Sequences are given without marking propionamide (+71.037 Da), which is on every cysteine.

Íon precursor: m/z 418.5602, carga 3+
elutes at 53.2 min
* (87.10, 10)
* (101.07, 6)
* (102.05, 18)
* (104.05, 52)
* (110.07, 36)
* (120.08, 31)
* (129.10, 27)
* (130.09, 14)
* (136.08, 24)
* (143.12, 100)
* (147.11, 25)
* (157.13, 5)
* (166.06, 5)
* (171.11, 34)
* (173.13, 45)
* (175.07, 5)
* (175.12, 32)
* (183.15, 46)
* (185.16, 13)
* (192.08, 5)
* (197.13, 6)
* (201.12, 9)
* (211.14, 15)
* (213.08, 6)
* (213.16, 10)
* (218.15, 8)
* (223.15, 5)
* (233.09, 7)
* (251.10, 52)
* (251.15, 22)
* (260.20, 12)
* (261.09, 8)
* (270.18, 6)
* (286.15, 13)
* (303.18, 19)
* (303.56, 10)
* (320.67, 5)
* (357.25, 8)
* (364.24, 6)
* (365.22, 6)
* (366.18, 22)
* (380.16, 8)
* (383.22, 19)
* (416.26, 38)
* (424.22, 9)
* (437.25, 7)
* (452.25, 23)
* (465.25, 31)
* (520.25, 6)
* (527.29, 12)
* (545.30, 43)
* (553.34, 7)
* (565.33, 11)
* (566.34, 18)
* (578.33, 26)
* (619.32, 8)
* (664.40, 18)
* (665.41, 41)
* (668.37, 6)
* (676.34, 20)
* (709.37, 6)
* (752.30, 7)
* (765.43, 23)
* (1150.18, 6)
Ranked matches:
1) LHDVLMELQR, probability 99%
Modified residues: none | Chemical formula: C54H92N16O16S | Mass error: -0.8 ppm | Share of listed intensity explained: 34% | Cleavages seen: 8 of 9 | Protein: Utrophin (UTRN, A0AAA9TJR2)
Matched peaks: 101.07 immonium Q, 102.05 immonium E, 104.05 immonium M, 110.07 immonium H, 175.12 y1, 223.15 a2, 251.15 b2, 286.15 y2-NH3, 303.18 y2, 366.18 b3, 416.26 y3, 465.25 b4, 527.29 y4-H2O, 545.30 y4, 578.33 b5, 676.34 y5, 709.37 b6
Likely also present: GIVISFAK (2+), giving 147.11 y1, 171.11 b2, 218.15 y2, 270.18 b3, 365.22 y3, 452.25 y4, 565.33 y5, 664.40 y6

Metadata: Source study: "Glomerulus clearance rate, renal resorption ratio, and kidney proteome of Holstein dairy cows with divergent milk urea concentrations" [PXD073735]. The sample analysed here came from Bos taurus. Recorded for this sample: strain: German Holstein; material: kidney cortex and medulla; medium: total mixed ration, 15% crude protein. Peptides were generated by digestion with trypsin. Acquisition was done on Q Exactive HF.